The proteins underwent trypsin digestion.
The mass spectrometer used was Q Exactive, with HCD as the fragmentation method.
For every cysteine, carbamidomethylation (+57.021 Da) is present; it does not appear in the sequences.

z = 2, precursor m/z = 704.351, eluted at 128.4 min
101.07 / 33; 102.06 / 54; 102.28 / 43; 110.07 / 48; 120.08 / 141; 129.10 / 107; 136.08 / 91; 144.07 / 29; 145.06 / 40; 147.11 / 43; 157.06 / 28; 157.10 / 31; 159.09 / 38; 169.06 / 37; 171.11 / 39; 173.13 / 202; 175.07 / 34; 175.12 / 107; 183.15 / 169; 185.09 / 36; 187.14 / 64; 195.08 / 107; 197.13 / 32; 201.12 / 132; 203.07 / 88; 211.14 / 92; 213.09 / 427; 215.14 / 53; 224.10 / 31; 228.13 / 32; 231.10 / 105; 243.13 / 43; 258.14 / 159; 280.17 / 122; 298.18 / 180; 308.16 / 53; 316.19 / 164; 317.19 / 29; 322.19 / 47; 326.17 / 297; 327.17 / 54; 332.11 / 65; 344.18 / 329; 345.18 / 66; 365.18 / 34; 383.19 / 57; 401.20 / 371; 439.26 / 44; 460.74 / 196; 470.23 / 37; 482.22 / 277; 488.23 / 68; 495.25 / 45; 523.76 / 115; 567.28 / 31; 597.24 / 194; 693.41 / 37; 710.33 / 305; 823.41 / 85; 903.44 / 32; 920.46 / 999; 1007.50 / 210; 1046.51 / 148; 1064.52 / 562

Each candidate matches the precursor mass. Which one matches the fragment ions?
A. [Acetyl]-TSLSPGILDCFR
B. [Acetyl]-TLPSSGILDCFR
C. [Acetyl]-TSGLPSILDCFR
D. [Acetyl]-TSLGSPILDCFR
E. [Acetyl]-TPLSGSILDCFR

D
The b and y ion matches total 10 for A, 7 for B, 10 for C, 15 for D and 7 for E.

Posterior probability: 99%
Peak annotations: y7 = 920.46, y9 = 1064.52, b2-H2O = 213.09, b4 = 401.20, b3 = 344.18, y5 = 710.33, b3-H2O = 326.17, y3 = 482.22, y8 = 1007.50, int SL-CO = 173.13, y7++ = 460.74, y4 = 597.24, int SPI = 298.18, int PI-CO = 183.15, a3 = 316.19, int SLG = 258.14, y9-H2O = 1046.51, imm. F = 120.08, int SL = 201.12, int SPI-H2O = 280.17, y9-H2O++ = 523.76, y1 = 175.12, b2 = 231.10, int PI = 211.14, y6 = 823.41, b5 = 488.23, b4-H2O = 383.19, y2 = 322.19, y8-H2O++ = 495.25, int PILD = 439.26, int GS = 145.06, int LG = 171.11, b5-H2O = 470.23, int SP = 185.09, y7-NH3 = 903.44, b6-H2O = 567.28, int SP-CO = 157.10, b1 = 144.07